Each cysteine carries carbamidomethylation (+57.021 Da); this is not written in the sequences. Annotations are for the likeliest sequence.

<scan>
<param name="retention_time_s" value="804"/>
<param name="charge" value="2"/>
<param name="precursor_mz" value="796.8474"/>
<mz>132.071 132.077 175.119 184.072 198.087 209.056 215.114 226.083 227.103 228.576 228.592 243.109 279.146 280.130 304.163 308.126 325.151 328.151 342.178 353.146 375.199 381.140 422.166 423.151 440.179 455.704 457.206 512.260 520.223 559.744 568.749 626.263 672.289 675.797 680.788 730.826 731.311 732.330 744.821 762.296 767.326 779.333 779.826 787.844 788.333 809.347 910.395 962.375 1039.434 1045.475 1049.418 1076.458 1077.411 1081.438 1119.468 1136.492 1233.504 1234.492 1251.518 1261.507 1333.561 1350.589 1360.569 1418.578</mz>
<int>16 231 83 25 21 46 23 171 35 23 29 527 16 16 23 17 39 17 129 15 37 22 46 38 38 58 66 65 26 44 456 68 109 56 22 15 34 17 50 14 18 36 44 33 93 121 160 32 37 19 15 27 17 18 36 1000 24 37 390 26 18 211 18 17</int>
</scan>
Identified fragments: 175.119 is y1 +R; 304.163 is y2 +E; 375.199 is y3 +A; 512.260 is y4 +H; 672.289 is y5 +C; 809.347 is y6 +H; 910.395 is y7 +T; 455.704 is y7++; 1039.434 is y8 +E; 520.223 is y8++; 1136.492 is y9 +P; 568.749 is y9++; 1251.518 is y10 +D; 626.263 is y10++; 1350.589 is y11 +V; 675.797 is y11++; 243.109 is b2 +NQ; 342.178 is b3 +V; 457.206 is b4 +D; 1081.438 is b9; 1418.578 is b12 +HAE; 1119.468 is y9-NH3; 559.744 is y9-H2O++; 1233.504 is y10-H2O; 1234.492 is y10-NH3; 1333.561 is y11-NH3; 730.826 is y12-H2O++; 731.311 is y12-NH3++; 226.083 is b2-NH3; 325.151 is b3-NH3; 440.179 is b4-NH3; 767.326 is b7-NH3; 215.114 is a2; 787.844 is parent-H2O++; 788.333 is parent-NH3++; 227.103 is int(PE); 328.151 is int(PET); 762.296 is int(PETHCH)
Call: NQVDPETHCHAER
Reliability: 0.99
Could also be: none
Modifications: only the fixed ones
Chemical formula: C63H97N23O24S
Mass error: +0.3 ppm
Explained intensity: 83%

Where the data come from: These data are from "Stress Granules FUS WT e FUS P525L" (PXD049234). Sample source (organism): Homo sapiens. The sample: material: stress granule immunoprecipitate; genotype: FUS wild type; treatment: anti-GFP pull-down (GFP-G3BP1); stress: sodium arsenite 0.5 mM. The protease used was trypsin. Spectra were acquired by HCD fragmentation; the instrument was Orbitrap Exploris 480.